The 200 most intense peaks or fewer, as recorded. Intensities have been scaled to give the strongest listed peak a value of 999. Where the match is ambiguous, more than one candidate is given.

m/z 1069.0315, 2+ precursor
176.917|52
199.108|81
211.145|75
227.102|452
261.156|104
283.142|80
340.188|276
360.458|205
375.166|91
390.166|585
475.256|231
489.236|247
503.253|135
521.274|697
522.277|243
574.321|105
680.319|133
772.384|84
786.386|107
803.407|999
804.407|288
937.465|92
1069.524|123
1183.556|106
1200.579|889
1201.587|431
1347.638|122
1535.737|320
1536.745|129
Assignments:
y2: 261.156
y4: 521.274
y7: 803.407
y10: 1200.579
y11: 1347.638
y13: 1535.737
b2: 211.145
b3: 340.188
b4: 503.253
b8: 937.465
y7-17: 786.386
y10-17: 1183.556
b7-18: 772.384
a4: 475.256
internal-PE-28: 199.108
internal-PE: 227.102
internal-PGQ: 283.142
internal-PYN: 375.166
internal-PEY: 390.166
internal-PEYV: 489.236
internal-PNWPGQ: 680.319
y4 13C: 522.277
y7 13C: 804.407
y10 13C: 1201.587
y13 13C: 1536.745
Rank 1: LPEYVSTFPNWPGQPYNK
Confidence: 0.99
Chemical formula: C102H141N23O28
Error: +7.9 ppm
Explained intensity: 94%
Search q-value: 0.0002
Protein: Cyclin-dependent kinase 1 (cdk1, P34112)
Position in protein: 235-252
Taxon: Dictyostelium discoideum
Observed mass: 2136.048 Da
Order taken from the database: L1-P2, S6-T7, P9-W11, P12-Q14, P15-Y16, N17-K18

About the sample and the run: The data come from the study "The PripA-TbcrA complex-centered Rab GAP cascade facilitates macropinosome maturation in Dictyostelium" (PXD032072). The sample under study is from Dictyostelium discoideum. The proteins were cleaved with trypsin. For these measurements the instrument was Q Exactive and fragmentation was done by HCD.